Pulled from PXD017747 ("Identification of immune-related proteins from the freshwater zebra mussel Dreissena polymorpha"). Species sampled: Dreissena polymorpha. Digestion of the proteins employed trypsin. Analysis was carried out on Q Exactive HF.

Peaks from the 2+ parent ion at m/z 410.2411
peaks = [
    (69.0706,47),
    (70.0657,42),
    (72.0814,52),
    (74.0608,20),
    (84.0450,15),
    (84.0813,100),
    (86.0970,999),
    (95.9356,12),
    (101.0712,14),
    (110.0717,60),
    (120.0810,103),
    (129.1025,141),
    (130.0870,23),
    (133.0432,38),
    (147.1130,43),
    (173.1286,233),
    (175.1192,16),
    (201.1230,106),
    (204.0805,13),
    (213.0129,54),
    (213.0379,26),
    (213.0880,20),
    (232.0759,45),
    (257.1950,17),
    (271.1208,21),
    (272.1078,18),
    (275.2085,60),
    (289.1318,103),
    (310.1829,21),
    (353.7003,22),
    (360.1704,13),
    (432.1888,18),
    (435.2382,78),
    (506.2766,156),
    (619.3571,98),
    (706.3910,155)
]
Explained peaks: 147.1130 [y1] | 275.2085 [y2] | 435.2382 [y3] | 506.2766 [y4] | 619.3571 [y5] | 310.1829 [y5^2] | 706.3910 [y6] | 353.7003 [y6^2] | 201.1230 [b2] | 129.1025 [y1-H2O] | 130.0870 [y1-NH3] | 257.1950 [y2-H2O] | 173.1286 [a2] | 204.0805 [int. AC(+57.02)-CO] | 232.0759 [int. AC(+57.02)] | 289.1318 [int. C(+57.02)K] | 360.1704 [int. AC(+57.02)K] | 432.1888 [int. SIAC(+57.02)] | 84.0813 [Imm-K-NH3] | 86.0970 [Imm-L/I] | 133.0432 [Imm-C(cam)]
Assignment: ISIAC(+57.02)KK
Match probability: 0.99
Modifications: carbamidomethylation on C5
Formula: C35H66N10O10S
Cleavages seen: 6 of 6
Species: Dreissena polymorpha
Measured neutral mass: 818.468 Da
Residues whose order the peaks leave open: none